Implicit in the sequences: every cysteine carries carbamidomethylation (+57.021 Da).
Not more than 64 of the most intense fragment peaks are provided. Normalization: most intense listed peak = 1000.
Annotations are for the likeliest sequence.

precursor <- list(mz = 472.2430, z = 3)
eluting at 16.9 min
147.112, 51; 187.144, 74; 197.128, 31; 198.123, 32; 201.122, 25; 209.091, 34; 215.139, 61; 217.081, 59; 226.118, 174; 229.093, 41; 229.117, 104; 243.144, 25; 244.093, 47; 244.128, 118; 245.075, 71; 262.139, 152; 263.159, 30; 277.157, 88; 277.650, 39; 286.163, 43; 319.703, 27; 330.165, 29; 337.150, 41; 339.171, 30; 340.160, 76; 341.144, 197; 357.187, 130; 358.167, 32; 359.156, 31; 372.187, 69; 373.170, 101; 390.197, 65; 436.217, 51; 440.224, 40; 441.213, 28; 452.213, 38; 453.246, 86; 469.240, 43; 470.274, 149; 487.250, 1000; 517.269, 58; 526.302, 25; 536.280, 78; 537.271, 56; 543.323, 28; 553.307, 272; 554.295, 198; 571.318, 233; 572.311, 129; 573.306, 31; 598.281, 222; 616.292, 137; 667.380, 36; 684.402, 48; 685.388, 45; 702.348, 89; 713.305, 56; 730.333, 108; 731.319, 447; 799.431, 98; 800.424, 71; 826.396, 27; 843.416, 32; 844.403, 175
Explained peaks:
mz,ion
487.250,y4
731.319,y6
553.307,b5-H2O
571.318,b5
598.281,y5-H2O
554.295,b5-NH3
341.144,int. PQD
844.403,y7
226.118,b2-NH3
262.139,y2
470.274,b4
616.292,y5
357.187,b3
244.128,y4 2+
229.117,int. LD
373.170,y3-NH3
799.431,b7
277.157,b5-H2O 2+
453.246,b4-NH3
340.160,b3-NH3
187.144,int. LT-CO
245.075,int. DQ[Deamidated]
372.187,y3-H2O
390.197,y3
215.139,int. LT
217.081,int. DQ[Deamidated]-CO
713.305,y6-H2O
147.112,y1
684.402,b6
244.093,int. QD
286.163,b5 2+
469.240,y4-H2O
229.093,int. NN
277.650,b5-NH3 2+
667.380,b6-NH3
197.128,int. LT-H2O
330.165,int. TLD
543.323,a5
826.396,y7-H2O
243.144,b2
201.122,int. LD-CO
Peptide matches:
1. KNNLTLDQ[Deamidated]PQDK | 0.99
Modified residues: deamidation on Q8
Elemental formula: C59H99N17O23
Monoisotopic mass: 1413.7100 Da
Explained intensity: 82%
Backbone bonds with an ion: 10 of 11
Species: Homo sapiens
Precursor neutral mass: 1413.707 Da
Order not shown by the fragments: K1-N2

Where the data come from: Origin (species): Homo sapiens. Experimental condition: strain: HEK293T; material: virus-like particles; genotype: GAG-TANK bait. Protease: trypsin. Precursors were fragmented using HCD.